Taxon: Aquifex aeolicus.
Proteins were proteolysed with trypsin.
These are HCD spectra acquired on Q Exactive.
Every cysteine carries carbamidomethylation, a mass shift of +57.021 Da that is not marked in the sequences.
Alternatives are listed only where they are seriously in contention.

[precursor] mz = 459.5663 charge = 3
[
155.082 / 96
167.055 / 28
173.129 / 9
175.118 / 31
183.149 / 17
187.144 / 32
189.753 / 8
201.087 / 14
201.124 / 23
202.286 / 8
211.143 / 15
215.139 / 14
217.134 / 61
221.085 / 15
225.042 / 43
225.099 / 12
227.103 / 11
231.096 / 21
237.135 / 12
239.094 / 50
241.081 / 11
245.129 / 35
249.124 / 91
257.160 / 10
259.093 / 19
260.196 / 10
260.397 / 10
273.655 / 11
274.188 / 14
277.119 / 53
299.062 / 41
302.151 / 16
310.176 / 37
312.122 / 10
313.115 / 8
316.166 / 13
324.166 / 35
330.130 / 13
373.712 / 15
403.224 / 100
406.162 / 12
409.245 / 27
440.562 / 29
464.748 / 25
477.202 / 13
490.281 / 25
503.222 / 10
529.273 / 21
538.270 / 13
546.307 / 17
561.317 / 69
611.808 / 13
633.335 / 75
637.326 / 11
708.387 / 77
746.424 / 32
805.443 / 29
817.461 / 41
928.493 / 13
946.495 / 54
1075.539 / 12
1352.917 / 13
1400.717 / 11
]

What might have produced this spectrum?
GPFEEALSHVYK [99%]

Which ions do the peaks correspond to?
155.082,b(2)+
633.335,y(5)+
946.495,y(8)+
817.461,y(7)+
310.176,y(2)+
324.166,SHV internal
746.424,y(6)+
440.562,y(11)+++
409.245,y(3)+
464.748,y(8)-H2O++
529.273,y(4)-NH3+
546.307,y(4)+
302.151,b(3)+
373.712,y(6)++
928.493,y(8)-H2O+
611.808,y(10)++
538.270,y(9)++
477.202,FEEA internal
330.130,EEA internal
1075.539,y(9)+
406.162,FEE internal
273.655,y(4)++
312.122,EEA-H2O internal